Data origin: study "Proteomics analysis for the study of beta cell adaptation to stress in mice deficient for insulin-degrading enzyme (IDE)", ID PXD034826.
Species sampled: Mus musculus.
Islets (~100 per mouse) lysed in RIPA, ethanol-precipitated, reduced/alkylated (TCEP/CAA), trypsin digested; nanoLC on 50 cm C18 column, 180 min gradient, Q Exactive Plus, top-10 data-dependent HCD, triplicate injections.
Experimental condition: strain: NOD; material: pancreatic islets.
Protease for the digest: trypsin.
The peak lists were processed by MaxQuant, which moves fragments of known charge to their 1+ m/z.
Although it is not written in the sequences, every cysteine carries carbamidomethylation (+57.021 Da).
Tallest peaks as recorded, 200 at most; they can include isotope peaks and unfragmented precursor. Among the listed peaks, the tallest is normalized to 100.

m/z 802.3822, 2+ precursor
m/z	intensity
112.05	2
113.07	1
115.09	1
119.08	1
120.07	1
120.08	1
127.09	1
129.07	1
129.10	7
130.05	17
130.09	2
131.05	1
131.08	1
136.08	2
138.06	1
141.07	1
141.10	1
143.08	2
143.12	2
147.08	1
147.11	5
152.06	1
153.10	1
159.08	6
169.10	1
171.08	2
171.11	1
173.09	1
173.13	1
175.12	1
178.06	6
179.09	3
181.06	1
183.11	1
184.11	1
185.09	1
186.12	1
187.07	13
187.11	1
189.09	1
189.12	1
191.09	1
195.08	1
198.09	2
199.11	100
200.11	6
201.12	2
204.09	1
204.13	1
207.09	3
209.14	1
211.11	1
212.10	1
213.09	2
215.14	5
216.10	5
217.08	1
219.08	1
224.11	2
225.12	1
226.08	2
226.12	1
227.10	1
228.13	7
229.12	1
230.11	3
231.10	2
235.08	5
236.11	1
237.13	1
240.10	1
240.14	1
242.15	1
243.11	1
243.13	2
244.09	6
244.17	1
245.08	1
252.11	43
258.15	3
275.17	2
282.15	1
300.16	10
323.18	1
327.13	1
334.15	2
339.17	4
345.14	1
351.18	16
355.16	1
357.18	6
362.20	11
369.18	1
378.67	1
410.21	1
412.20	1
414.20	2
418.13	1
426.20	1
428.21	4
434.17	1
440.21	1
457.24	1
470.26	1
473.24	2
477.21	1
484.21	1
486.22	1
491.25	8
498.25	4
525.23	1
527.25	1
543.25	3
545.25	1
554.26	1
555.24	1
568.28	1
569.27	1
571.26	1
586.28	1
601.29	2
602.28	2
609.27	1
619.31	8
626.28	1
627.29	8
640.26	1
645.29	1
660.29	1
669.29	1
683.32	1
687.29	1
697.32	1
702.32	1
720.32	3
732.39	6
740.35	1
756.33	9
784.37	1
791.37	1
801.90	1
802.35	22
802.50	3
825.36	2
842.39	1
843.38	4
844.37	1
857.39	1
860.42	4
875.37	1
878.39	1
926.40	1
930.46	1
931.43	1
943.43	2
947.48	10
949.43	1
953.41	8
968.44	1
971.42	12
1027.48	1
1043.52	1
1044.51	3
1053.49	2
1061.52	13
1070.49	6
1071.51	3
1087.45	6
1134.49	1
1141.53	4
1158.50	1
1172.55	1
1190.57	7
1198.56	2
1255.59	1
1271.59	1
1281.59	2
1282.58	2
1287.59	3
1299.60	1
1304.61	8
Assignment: DALNENSQLQESQK [very high, 99%]
Matched intensity: 27%
Backbone bonds with an ion: 11 of 13
From protein: Melanoma inhibitory activity protein 2 (Mia2, Q91ZV0)
Location: 807-820
Organism: Mus musculus
Peaks accounted for: 129.10 [y1-H2O], 130.09 [y1-NH3], 147.11 [y1], 159.08 [a2], 187.07 [b2], 258.15 [y2-NH3], 275.17 [y2], 282.15 [b3-H2O], 300.16 [b3], 327.13 [int. QES-H2O], 339.17 [int. LNE-H2O], 345.14 [int. QES], 357.18 [int. LNE], 362.20 [y3], 414.20 [b4], 428.21 [int. ALNE], 457.24 [int. SQLQ], 473.24 [y4-H2O], 491.25 [y4], 525.23 [b5-H2O], 543.25 [b5], 601.29 [y5-H2O], 602.28 [y5-NH3], 619.31 [y5], 640.26 [b6-NH3], 732.39 [y6], 930.46 [y8-NH3], 947.48 [y8], 968.44 [b9-NH3], 1043.52 [y9-H2O], 1044.51 [y9-NH3], 1061.52 [y9], 1172.55 [y10-H2O], 1190.57 [y10], 1287.59 [y11-NH3], 1304.61 [y11]